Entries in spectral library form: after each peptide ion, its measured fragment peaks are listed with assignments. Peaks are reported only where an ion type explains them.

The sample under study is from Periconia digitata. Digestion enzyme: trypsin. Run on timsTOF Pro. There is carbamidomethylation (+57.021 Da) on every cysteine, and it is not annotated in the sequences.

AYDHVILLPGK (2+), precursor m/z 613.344
[301.182,10] = y3|[414.264,3] = y4|[487.189,3] = b4|[586.257,8] = b5|[640.435,3] = y6
[699.337,7] = b6|[739.498,4] = y7|[812.421,18] = b7|[876.563,1] = y8|[925.509,15] = b8
[991.583,5] = y9|[1225.683,100] = parent
Confidence: high

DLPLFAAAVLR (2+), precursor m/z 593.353
[288.198,4] = y2|[370.237,1] = y3-NH3|[374.227,2] = y7²⁺|[439.252,2] = b4|[458.310,6] = y4
[529.342,39] = y5|[600.377,47] = y6|[710.384,1] = b7-H2O|[747.446,100] = y7|[860.533,32] = y8
[898.493,1] = b9|[957.582,43] = y9
Confidence: high